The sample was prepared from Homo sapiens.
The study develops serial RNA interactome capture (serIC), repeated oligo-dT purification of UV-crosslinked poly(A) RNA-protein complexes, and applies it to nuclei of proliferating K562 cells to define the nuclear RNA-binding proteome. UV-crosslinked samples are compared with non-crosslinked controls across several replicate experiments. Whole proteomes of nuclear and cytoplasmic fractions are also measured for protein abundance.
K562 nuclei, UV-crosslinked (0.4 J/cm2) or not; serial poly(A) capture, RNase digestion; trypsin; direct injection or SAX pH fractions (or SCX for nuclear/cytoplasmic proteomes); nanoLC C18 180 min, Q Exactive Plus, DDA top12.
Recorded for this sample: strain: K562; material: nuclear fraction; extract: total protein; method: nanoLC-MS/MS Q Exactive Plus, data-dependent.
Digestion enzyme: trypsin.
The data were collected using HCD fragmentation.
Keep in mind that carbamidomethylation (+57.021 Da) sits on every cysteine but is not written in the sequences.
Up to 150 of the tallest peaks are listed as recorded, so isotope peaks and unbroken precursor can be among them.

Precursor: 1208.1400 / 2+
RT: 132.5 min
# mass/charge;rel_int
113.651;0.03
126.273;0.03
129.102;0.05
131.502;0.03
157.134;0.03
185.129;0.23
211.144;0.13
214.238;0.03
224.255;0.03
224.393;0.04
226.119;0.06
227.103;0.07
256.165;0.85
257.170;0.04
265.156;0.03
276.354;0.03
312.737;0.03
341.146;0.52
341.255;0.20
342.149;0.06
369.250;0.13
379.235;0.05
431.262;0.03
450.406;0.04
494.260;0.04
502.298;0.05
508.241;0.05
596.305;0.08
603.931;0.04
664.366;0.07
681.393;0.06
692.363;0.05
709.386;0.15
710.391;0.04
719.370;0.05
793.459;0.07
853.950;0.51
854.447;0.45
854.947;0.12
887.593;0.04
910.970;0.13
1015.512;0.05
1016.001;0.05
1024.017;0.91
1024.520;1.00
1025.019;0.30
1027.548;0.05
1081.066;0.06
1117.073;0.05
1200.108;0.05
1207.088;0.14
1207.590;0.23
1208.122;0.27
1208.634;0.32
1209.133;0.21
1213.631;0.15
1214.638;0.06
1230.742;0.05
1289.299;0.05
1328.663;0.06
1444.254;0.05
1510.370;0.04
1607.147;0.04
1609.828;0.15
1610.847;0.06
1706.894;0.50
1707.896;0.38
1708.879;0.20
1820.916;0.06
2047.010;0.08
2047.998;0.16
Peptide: LAALPENPPAIDWAYYKANVAK
ID confidence: almost certain
PTMs: none | Formula: C114H171N27O31 | Theoretical neutral mass: 2414.2634 Da | Error: +0.8 ppm | Cleavages seen: 12 of 21 | Observed mass: 2414.265 Da | Stretches of unproven order: L1-A2, P5-E6, P9-I11, A14-Y15, Y16-K17, N19-K22
Peak assignments:
| m/z | ion |
|---|---|
| 129.102 | y1-H2O |
| 157.134 | a2 |
| 185.129 | b2 |
| 211.144 | int LP |
| 227.103 | int PE |
| 256.165 | b3 |
| 257.170 | b3 13C |
| 341.146 | int PEN |
| 341.255 | a4 |
| 342.149 | int PEN 13C |
| 369.250 | b4 |
| 379.235 | int PPAI |
| 431.262 | y4 |
| 494.260 | int PPAID |
| 502.298 | y5 |
| 681.393 | a7 |
| 692.363 | b7-NH3 |
| 709.386 | b7 |
| 710.391 | b7 13C |
| 793.459 | y7 |
| 853.950 | y15^2+ |
| 854.447 | y15^2+ 13C |
| 854.947 | y15^2+ 13C2 |
| 910.970 | y16^2+ |
| 1015.512 | y18-NH3^2+ |
| 1024.017 | y18^2+ |
| 1024.520 | y18^2+ 13C |
| 1025.019 | y18^2+ 13C2 |
| 1027.548 | y9 |
| 1213.631 | y10 |
| 1214.638 | y10 13C |
| 1328.663 | y11 |
| 1609.828 | y14 |
| 1706.894 | y15 |
| 1707.896 | y15 13C |
| 1820.916 | y16 |
| 2047.010 | y18 |
| 2047.998 | y18 13C |